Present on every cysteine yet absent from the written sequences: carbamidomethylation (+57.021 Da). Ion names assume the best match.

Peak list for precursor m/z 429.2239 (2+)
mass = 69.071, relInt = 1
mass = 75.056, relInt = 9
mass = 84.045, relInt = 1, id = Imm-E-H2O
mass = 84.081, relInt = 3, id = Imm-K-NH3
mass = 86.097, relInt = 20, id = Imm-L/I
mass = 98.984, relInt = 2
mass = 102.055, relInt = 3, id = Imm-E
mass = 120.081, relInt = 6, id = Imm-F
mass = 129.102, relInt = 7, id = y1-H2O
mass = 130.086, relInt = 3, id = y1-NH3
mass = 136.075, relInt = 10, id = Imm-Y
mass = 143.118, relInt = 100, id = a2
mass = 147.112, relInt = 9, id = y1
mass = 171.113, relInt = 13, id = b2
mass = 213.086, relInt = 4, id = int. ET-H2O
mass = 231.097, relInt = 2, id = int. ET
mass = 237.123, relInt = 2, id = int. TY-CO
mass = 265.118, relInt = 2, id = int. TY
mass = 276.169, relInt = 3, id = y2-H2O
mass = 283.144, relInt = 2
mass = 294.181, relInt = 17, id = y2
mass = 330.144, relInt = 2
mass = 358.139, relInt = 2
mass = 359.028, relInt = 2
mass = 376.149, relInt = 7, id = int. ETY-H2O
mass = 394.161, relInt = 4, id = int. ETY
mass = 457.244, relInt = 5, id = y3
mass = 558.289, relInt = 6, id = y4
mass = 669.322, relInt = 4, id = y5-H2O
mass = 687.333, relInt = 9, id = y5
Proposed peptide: GIETYFK
Est. probability: 0.99
Calculated mass: 856.4331 Da | Precursor mass error: +0.2 ppm | Bond coverage: 5 of 6 | Protein: Metalloprotease (BATR1942_06230, A0ABM5LWT2) | Location: 219-225

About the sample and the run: organism=Bacillus atrophaeus ATCC 9372. Experimental condition: strain: ATCC 9372; material: spores; extract: SDS-PAGE single band, trypsin digest. Digest: trypsin. These spectra were measured on Q Exactive HF.